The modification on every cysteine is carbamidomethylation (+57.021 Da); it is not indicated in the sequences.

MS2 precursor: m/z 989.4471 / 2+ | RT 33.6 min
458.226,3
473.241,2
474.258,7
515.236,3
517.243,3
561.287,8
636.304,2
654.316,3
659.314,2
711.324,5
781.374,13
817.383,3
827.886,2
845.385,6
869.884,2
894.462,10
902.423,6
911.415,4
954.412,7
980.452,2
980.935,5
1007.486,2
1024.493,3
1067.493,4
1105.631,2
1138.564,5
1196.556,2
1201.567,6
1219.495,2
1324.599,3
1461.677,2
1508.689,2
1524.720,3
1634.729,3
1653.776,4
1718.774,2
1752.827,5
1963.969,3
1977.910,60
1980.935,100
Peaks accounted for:
517.24	y(4)+
711.32	y(6)+ +GH
954.41	y(8)+ +DQ
1067.49	y(9)+ +I
1634.73	y(13)+
654.32	b(5)+
911.42	b(7)+ +EQ
1024.49	b(8)+ +I
1324.60	b(11)+ +DQG
1461.68	b(12)+ +H
473.24	b(4)-H2O+
636.30	b(5)-H2O+
1007.49	b(8)-NH3+
980.45	precursor-H2O++
980.94	precursor-NH3++
1977.91	precursor+
Peptide call: ELTFYEQIDQGHPWTN 90%
PTMs: none
Formula: C90H124N22O29
Precursor mass error: -5.5 ppm
Cleavages seen: 7 of 15
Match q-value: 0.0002
From protein: ORM1 protein 2 (AM587_10015394, W2L589)

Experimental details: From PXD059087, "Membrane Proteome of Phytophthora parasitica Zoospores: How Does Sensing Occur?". organism=Phytophthora nicotianae. The sample: material: zoospore flagella membrane fraction; time: zoospore stage; medium: V8 liquid medium, then 2% water agar for 7 days, zoospores released in water; extract: membrane-enriched (Mem-PER), SDS-PAGE gel band in-gel tryptic digest. Enzymatic digestion was performed using trypsin. Recorded on timsTOF Pro.